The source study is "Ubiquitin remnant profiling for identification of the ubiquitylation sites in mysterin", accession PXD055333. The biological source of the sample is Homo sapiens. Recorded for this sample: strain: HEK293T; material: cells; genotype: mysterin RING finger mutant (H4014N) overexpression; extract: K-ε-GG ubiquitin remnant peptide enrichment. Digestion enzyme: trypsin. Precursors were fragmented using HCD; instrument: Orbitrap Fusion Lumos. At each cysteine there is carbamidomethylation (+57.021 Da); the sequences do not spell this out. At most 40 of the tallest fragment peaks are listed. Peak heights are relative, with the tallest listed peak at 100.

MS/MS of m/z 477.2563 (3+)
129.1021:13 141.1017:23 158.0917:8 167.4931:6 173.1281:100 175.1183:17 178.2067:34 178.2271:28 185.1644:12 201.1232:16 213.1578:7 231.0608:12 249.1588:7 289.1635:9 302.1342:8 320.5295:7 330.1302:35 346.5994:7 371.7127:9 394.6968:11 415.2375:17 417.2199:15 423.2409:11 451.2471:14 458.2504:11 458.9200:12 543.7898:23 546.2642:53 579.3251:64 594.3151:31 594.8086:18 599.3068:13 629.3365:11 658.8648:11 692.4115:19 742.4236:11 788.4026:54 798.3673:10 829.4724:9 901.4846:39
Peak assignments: 175.1183: y1; 423.2409: y3; 579.3251: y5; 692.4115: y6; 829.4724: y7; 543.7898: y10²⁺; 594.3151: y11²⁺; 415.2375: b3; 158.0917: y1-NH3; 417.2199: b7-H2O²⁺
Top candidate: K(+114.04)TAGEHLGVTFR
Confidence: almost certain, 99%
Calculated mass: 1428.7474 Da; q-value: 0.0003; Taxon: Homo sapiens; Precursor neutral mass: 1428.747 Da; Order not fixed by the main ion series: G4-E5, G8-V9, T10-F11